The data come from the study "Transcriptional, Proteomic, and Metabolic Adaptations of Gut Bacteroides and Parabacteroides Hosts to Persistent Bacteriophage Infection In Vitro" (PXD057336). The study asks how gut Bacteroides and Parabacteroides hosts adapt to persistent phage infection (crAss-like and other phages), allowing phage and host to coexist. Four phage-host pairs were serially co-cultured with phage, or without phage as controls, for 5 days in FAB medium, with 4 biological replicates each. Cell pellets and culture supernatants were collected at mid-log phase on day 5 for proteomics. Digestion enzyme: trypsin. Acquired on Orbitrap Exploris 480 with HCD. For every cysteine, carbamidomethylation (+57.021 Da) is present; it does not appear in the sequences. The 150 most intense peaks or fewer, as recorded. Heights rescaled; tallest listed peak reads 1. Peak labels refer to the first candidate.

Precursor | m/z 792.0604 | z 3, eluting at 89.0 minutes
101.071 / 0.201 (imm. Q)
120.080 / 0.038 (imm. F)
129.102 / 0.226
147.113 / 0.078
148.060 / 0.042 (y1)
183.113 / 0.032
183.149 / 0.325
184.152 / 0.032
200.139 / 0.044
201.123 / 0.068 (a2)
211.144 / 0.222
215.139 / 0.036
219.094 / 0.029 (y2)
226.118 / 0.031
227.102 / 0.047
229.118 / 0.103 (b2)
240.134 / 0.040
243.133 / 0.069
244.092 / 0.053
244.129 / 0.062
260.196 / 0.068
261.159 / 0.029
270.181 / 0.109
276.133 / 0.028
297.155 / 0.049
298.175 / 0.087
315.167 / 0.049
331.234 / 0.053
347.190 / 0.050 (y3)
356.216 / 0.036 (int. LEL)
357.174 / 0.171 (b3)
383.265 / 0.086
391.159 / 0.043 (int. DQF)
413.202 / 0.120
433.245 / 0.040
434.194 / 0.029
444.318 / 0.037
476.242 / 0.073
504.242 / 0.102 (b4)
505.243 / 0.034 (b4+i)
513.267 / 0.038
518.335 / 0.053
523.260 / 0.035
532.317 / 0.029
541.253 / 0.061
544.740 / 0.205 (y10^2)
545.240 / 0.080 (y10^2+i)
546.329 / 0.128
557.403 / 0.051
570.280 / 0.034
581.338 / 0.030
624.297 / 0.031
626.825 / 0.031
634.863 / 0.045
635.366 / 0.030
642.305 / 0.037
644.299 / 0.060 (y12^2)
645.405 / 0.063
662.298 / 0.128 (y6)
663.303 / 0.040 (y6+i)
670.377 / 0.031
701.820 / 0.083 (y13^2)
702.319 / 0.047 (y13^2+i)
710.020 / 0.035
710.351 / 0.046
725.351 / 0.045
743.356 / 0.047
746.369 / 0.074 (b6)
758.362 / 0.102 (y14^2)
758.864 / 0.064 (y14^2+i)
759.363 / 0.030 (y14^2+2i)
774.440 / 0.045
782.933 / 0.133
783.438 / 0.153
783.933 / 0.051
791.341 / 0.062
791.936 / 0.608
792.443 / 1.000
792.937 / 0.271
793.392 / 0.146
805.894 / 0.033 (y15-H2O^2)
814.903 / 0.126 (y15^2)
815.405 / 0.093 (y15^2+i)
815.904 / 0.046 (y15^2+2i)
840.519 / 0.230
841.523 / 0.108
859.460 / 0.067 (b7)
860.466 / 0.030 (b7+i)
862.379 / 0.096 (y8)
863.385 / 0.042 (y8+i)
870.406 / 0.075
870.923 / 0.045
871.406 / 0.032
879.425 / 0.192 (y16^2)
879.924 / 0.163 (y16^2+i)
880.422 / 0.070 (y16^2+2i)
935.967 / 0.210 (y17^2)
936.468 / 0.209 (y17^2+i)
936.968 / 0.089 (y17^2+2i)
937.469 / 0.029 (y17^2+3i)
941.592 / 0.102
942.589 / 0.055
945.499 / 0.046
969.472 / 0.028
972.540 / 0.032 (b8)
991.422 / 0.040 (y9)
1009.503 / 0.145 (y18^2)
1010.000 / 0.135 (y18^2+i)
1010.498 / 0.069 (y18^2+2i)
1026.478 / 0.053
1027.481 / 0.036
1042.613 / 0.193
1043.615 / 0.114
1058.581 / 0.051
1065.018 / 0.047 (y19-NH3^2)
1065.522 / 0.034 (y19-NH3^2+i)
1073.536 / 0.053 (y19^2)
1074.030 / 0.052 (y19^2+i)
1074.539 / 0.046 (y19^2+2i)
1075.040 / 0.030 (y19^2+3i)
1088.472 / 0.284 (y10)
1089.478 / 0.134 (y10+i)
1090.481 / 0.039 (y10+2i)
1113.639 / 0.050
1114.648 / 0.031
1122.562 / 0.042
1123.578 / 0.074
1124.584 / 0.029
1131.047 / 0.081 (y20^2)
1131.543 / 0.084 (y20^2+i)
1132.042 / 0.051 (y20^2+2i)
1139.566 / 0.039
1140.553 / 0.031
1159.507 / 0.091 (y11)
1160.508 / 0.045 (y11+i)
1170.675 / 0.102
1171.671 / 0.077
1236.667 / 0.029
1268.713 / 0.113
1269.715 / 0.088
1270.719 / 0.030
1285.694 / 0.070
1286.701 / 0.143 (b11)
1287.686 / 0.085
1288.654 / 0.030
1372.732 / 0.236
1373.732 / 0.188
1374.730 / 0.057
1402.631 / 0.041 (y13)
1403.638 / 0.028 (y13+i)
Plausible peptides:
1) LDQFLELIDKAPEAEGEEKAE (near certain)
Modifications: none
Monoisotopic mass: 2373.1588 Da
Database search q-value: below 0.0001
Measured neutral mass: 2373.159 Da
Probable co-eluting peptide: QSVPILGTSPISIDR, charge 2, m/z 791.94; its peaks: b3 315.167, y9 945.499, y10 1058.581, y11 1171.671, y12 1268.713